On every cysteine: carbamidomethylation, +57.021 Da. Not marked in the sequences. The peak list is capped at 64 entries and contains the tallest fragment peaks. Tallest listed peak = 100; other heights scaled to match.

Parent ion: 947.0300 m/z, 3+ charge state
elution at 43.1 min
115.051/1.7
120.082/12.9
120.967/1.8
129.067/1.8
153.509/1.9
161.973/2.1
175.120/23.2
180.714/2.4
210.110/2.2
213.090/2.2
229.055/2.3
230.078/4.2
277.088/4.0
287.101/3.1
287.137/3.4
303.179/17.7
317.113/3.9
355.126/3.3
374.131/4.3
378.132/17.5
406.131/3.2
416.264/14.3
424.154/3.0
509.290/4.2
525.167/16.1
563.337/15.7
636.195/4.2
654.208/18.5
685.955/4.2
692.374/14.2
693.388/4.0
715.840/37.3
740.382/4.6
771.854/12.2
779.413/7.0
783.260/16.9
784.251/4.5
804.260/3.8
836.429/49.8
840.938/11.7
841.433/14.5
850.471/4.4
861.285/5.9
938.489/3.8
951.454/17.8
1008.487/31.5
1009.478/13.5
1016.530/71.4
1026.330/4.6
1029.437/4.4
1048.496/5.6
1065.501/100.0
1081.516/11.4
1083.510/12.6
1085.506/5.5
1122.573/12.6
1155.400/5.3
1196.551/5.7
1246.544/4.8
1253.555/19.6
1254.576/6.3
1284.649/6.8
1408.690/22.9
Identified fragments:
y1 +R: 175.120
y2 +Q: 303.179
y3 +L: 416.264
y4 +F: 563.337
y5 +E: 692.374
y6 +S: 779.413
y7 +G: 836.429
y8 +D: 951.454
y9 +G: 1008.487
y10 +G: 1065.501
y11 +M: 1196.551
y12 +G: 1253.555
b3 +DDF: 378.132
b4 +M[+15.9949]: 525.167
b5 +E: 654.208
b6 +E: 783.260
b9 +GGE: 1026.330
b10 +E: 1155.400
b5-H2O: 636.195
GG internal: 115.051
DGG internal: 230.078
M[+15.9949]E internal: 277.088
GGDG internal: 287.101
DGGS internal: 317.113
M[+15.9949]EE internal: 406.131
FM[+15.9949]E internal: 424.154
imm. F: 120.082
Plausible peptides:
  DDFM[+15.9949]EEGGEEDGGSDGMGGDGSEFLQR	near certain
PTMs: oxidation on M4
Calculated mass: 2838.0505 Da
Mass error: +6.2 ppm
Share of listed intensity explained: 58%
Bonds covered: 18 of 26
Source protein: Protein HEXIM1 (HEXIM1, O94992)
Location: 239-265
Taxon: Homo sapiens
Observed mass: 2838.068 Da

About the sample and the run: Biological source: Homo sapiens. Fragmentation: HCD.